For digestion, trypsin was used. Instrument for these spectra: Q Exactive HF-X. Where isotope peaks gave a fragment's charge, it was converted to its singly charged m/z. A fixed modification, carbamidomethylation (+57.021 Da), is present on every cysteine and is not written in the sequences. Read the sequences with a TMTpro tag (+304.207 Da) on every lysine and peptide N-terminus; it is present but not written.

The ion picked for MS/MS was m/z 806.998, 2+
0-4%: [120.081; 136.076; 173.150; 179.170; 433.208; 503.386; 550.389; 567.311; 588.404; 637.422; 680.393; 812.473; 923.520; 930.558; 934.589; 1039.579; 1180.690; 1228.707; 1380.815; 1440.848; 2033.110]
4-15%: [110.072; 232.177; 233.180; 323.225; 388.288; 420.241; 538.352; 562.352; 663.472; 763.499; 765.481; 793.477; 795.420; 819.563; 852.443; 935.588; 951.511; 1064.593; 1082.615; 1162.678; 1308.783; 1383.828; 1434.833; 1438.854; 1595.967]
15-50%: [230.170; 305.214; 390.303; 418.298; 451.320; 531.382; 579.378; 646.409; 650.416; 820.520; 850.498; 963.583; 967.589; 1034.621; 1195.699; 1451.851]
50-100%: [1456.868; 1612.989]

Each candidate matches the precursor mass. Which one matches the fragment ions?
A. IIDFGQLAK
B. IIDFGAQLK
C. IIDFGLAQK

Answer: C (IIDFGLAQK).

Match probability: 99%
Interpreted peaks:
- immonium F, 120.081
- cleaved tag, 305.214
- a(1), 390.303
- b(1), 418.298
- internal IDFG, 433.208
- y(1), 451.320
- a(2), 503.386
- b(2), 531.382
- y(2)-17, 562.352
- y(2), 579.378
- b(3), 646.409
- y(3), 650.416
- y(4), 763.499
- a(4), 765.481
- b(4), 793.477
- y(5), 820.520
- b(5), 850.498
- a(6), 935.588
- b(6), 963.583
- y(6), 967.589
- b(7), 1034.621
- y(7), 1082.615
- b(8), 1162.678
- y(8), 1195.699
- prec, 1612.989